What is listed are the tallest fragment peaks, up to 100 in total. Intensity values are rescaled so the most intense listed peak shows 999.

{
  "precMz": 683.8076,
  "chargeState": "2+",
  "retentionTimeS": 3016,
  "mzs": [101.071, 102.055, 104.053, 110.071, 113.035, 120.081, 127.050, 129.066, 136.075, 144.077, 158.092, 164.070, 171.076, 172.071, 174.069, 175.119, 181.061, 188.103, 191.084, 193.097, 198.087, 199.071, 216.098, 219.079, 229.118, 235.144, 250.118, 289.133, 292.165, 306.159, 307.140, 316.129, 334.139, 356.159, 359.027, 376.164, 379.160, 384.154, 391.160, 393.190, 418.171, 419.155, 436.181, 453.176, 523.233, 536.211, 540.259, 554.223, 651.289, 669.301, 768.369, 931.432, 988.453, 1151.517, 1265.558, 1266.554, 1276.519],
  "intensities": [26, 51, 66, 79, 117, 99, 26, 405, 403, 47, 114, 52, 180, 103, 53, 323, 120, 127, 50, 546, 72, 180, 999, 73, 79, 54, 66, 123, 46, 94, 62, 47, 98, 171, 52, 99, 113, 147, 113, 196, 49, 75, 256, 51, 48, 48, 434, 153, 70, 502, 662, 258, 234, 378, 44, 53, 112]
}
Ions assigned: -
Best hit: none found
Measured neutral mass: 1365.601 Da

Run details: The specimen is from Mus musculus. Experimental condition: strain: CD1; material: plasma; extract: heparin-bound fraction; health: normal pancreas. The peptides result from digestion with trypsin. Mass spectrometer used: Q Exactive.